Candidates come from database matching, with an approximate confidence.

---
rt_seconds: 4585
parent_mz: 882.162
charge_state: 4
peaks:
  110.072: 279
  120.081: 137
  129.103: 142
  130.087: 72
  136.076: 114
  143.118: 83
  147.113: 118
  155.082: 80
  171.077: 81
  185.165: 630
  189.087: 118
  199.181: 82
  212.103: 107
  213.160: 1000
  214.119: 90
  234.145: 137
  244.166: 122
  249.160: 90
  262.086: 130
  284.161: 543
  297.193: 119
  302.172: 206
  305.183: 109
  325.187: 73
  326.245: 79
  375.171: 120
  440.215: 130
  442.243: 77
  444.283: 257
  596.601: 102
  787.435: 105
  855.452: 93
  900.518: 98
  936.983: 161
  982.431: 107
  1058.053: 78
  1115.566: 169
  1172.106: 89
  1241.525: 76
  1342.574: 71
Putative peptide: LVIPGGIDTSTHFHQTFM(ox)NATC(cam)VDDFYHGTK
Est. probability: 0.90
Mods: oxidation on M18 and carbamidomethylation on C22 | Molecular formula: C156H229N41O49S2 | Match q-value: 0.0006 | Source protein: Dihydropyrimidinase-related protein 5 (DPYSL5, Q9BPU6) | Species: Homo sapiens
Ion assignments:
  213.16 b2
  185.17 a2
  110.07 immonium H
  129.10 y1-H2O
  120.08 immonium F
  262.09 M(ox)N internal
  440.22 PGGID internal
  189.09 TS internal
  147.11 y1
  136.08 immonium Y
  305.18 y3
  212.10 PGG internal
  982.43 y8
  171.08 TS-H2O internal
  155.08 PG internal
  326.25 b3
  442.24 y4
  1241.53 y10
  325.19 IPGG internal
  130.09 y1-NH3
  1342.57 y11

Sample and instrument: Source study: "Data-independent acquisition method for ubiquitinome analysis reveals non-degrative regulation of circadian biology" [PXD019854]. The sample analysed here came from Homo sapiens. Experimental condition: strain: U2OS; material: cells; treatment: MG132 (proteasome inhibitor); dose: 10 µM; time: 4 h; medium: DMEM with 10% fetal bovine serum; extract: diGly (K-ε-GG) antibody enrichment; fraction: pool P1. The peptides result from digestion with trypsin. Spectra from Q Exactive, fragmentation method HCD.